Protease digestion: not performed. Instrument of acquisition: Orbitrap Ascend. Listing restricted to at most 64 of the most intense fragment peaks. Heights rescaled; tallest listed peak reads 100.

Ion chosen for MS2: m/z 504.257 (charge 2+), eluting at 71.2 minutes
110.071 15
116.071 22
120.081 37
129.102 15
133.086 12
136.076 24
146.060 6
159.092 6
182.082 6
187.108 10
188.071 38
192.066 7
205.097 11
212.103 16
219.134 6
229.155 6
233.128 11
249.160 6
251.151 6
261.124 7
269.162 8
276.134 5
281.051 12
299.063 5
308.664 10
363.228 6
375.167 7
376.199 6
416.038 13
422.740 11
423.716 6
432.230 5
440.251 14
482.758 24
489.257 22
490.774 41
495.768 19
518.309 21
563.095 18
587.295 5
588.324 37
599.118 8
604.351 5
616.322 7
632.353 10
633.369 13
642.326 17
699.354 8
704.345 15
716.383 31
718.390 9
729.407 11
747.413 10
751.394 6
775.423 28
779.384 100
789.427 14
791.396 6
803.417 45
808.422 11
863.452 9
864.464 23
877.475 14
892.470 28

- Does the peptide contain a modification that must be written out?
  Negative.

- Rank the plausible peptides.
  GSFQVRAGW
Confidence: near certain

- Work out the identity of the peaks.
  803.417 -> b8 | 588.324 -> y5 | 120.081 -> imm(F) | 716.383 -> y6 | 775.423 -> a8 | 489.257 -> y4 | 205.097 -> y1 | 863.452 -> y7 | 699.354 -> y6-NH3 | 159.092 -> imm(W) | 423.716 -> y7-NH3²⁺ | 432.230 -> y7²⁺